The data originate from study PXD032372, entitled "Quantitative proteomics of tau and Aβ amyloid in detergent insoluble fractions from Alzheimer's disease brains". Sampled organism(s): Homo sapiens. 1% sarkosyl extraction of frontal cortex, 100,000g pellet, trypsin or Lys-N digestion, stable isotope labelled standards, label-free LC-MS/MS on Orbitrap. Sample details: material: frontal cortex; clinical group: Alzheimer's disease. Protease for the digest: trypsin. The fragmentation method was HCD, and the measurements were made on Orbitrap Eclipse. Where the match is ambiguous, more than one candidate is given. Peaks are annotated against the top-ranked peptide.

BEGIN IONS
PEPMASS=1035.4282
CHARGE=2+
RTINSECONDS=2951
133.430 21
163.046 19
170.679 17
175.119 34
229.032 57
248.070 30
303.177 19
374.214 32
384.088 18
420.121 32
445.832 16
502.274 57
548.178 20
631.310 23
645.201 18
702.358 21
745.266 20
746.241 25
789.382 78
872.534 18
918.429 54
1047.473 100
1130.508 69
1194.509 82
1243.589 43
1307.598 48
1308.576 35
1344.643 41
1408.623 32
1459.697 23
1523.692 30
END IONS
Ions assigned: 175.119 is y1 +R; 303.177 is y2 +Q; 374.214 is y3 +A; 502.274 is y4 +Q; 631.310 is y5 +E; 702.358 is y6 +A; 789.382 is y7 +S; 918.429 is y8 +E; 1047.473 is y9 +E; 1194.509 is y10 +M[Oxidation]; 1307.598 is y11 +L; 1408.623 is y12 +T; 248.070 is b2 +SC[Carbamidomethyl]; 420.121 is b4 +GD; 548.178 is b5 +Q; 1130.508 is y10-CH4SO; 1243.589 is y11-CH4SO; 1344.643 is y12-CH4SO; 645.201 is b6-NH3; 745.266 is b7-H2O; 746.241 is b7-NH3
Putative peptide: SC[Carbamidomethyl]GDQNTLM[Oxidation]EESAEQAQR [0.99]
Explained intensity: 78%
Bond coverage: 15 of 17
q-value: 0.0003
Protein: Dynamin-1 (DNM1, Q05193)
Species: Homo sapiens
Termini: one end was not made by the enzyme
Stretches of unproven order: S1-C2, G3-D4